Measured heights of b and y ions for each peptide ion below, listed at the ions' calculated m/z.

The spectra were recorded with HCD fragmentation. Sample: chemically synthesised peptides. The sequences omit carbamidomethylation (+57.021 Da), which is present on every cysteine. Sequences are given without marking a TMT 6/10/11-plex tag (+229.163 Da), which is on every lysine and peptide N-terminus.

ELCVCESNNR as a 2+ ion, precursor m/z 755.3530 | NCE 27
1335.587/100 = b9
1221.544/90 = b8
1151.493/460 = y9
1107.501/120 = b7
1038.409/320 = y8
1020.469/599 = b6
891.427/240 = b5
878.378/200 = y7
779.310/370 = y6
731.396/539 = b4
632.328/420 = b3
619.279/60 = y5
490.237/879 = y4
472.297/450 = b2
359.213/999 = b1
289.162/120 = y2
175.119/420 = y1

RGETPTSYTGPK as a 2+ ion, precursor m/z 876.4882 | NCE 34
1366.705/241 = y11
1279.648/172 = b10
1222.627/207 = b9
1180.641/413 = y9
1121.579/138 = b8
1079.593/551 = y8
958.516/138 = b7
881.493/207 = y6
794.461/138 = y5
688.854/103 = b11 2+
673.383/276 = b4
640.328/138 = b10 2+
631.398/551 = y4
572.335/758 = b3
530.350/999 = y3
473.328/792 = y2
386.271/723 = b1
376.276/276 = y1

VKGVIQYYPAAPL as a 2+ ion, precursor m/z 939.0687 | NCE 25
1648.983/60 = b11
1577.946/20 = b10
1409.856/200 = b8
1246.792/60 = b7
1083.729/40 = b6
955.670/30 = b5
873.521/10 = b12 2+
842.586/10 = b4
824.995/999 = b11 2+
789.476/440 = b10 2+
753.958/30 = b9 2+
705.431/669 = b8 2+
631.345/40 = y6
623.900/180 = b7 2+
542.368/40 = b6 2+
468.282/170 = y5
300.192/50 = y3
229.155/260 = y2

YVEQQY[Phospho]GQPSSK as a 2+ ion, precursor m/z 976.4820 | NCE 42
1305.571/20 = b8
1177.513/30 = b7
1120.491/30 = b6
1075.502/20 = y7
877.462/160 = b5
832.473/140 = y6
775.451/20 = y5
749.403/230 = b4
647.393/919 = y4
621.345/410 = b3
550.340/80 = y3
492.302/430 = b2
463.308/270 = y2
393.234/999 = b1
376.276/280 = y1

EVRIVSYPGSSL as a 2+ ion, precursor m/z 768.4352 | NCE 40
1317.736/10 = b10
1230.704/80 = b9
1177.658/180 = y11
1173.683/10 = b8
1078.589/20 = y10
1076.630/230 = b7
913.567/260 = b6
826.535/80 = b5
727.466/70 = b4
702.888/70 = b11 2+
659.372/190 = b10 2+
623.304/80 = y6
615.856/509 = b9 2+
614.382/270 = b3
587.345/310 = b8 2+
538.819/400 = b7 2+
460.240/999 = y5
458.281/360 = b2
457.287/739 = b6 2+
363.187/50 = y4
359.213/729 = b1
306.166/120 = y3
219.134/889 = y2
132.102/539 = y1

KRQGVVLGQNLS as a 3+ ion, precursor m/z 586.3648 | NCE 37
1296.852/20 = b8
1239.830/10 = b7
769.980/999 = b10 2+
712.959/919 = b9 2+
648.929/729 = b8 2+
620.419/380 = b7 2+
587.428/20 = b1
563.877/579 = b6 2+
514.342/330 = b5 2+
464.808/50 = b4 2+
436.298/20 = b3 2+
372.268/30 = b2 2+
219.134/110 = y2
106.050/50 = y1

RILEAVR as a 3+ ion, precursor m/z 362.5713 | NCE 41
741.482/110 = b4
700.435/100 = y6
612.439/30 = b3
587.351/200 = y5
499.355/20 = b2
474.267/310 = y4
406.763/40 = b5 2+
386.271/90 = b1
371.245/340 = b4 2+
345.224/320 = y3
306.723/110 = b3 2+
274.187/110 = y2
250.181/60 = b2 2+
193.639/390 = b1 2+
175.119/999 = y1